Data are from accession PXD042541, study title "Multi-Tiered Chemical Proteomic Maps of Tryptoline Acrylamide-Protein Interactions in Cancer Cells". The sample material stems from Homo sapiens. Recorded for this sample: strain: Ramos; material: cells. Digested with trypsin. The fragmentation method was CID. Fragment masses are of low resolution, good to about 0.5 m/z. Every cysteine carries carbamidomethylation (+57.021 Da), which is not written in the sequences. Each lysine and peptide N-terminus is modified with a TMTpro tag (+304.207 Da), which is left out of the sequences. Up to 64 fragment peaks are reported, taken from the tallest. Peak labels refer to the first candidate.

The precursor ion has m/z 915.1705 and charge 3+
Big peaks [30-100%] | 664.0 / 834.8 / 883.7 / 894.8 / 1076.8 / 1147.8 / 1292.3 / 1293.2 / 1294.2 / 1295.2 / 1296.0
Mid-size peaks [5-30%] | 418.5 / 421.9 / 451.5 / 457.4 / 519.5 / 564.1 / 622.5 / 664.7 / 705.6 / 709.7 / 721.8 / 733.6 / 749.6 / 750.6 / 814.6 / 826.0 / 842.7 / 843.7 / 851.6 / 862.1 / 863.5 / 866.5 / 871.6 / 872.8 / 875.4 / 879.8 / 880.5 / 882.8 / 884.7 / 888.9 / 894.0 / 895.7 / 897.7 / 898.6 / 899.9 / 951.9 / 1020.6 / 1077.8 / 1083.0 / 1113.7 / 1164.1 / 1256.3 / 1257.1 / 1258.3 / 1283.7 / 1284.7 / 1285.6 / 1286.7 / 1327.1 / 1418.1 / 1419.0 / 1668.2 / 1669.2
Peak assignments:
m/z 451.5: y1+ +K
m/z 564.1: y4++ +NKE
m/z 1327.1: y6+ +AE
m/z 664.0: y6++
m/z 721.8: y7++ +D
m/z 1668.2: y9+ +PE
m/z 834.8: y9++
m/z 951.9: y11++ +AY
m/z 1164.1: y14++ +TWH
m/z 418.5: b1+ +L
m/z 519.5: b2+ +T
m/z 705.6: b3+ +W
m/z 842.7: b4+ +H
m/z 421.9: b4++
m/z 457.4: b5++ +A
m/z 1076.8: b6+ +Y
m/z 709.7: b9++ +PED
m/z 866.5: b12++ +AEN
m/z 1083.0: b13++ +K
m/z 814.6: a4+
m/z 843.7: b4+ 13C
m/z 1077.8: b6+ 13C
m/z 1669.2: y9+ 13C
Peptide call: LTWHAYPEDAENKEK
Probability: 0.99
PTMs: only the fixed ones
Monoisotopic mass: 2742.4799 Da
Precursor mass error: +3.6 ppm
Bond coverage: 12 of 14
Protein match: Chromobox protein homolog 5 (CBX5, P45973)
Residues: 172-186
Precursor neutral mass: 2742.490 Da